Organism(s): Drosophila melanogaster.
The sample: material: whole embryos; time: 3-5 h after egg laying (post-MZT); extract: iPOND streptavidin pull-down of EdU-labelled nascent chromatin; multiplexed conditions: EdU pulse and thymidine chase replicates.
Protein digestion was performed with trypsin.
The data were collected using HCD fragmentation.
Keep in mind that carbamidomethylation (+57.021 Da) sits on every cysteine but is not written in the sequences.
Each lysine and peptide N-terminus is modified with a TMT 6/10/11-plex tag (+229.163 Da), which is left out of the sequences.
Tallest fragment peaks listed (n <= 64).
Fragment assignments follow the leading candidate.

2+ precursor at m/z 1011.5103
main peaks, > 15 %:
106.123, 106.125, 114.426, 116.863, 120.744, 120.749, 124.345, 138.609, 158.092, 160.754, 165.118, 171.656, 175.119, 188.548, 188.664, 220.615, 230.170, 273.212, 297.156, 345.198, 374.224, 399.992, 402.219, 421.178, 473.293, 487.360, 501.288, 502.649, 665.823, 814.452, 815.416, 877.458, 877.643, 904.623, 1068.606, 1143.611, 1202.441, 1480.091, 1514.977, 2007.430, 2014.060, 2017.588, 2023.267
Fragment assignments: [(815.416, "y7-64"), (501.288, "b3"), (175.119, "y1"), (297.156, "internal PAQ"), (473.293, "a3"), (402.219, "b2"), (230.170, "cleaved tag"), (158.092, "y1-17"), (814.452, "b6"), (345.198, "b1"), (1143.611, "b9"), (374.224, "a2")]
Best match: DGVIEATLDPAQNFM(+15.99)R (0.90)
Modified residues: oxidation on M15
Formula: C84[13C]4H141N22[15N]O29S
Theoretical neutral mass: 2021.0091 Da
Mass error: -1.5 ppm
Share of listed intensity explained: 37%
Bond coverage: 6 of 15
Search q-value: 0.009
From protein: Probable 26S proteasome non-ATPase regulatory subunit 3 (Rpn3, P25161)
Location: 405-420
Taxon: Drosophila melanogaster
Measured neutral mass: 2021.006 Da
Order taken from the database: I4-A6, T7-D9, P10-M15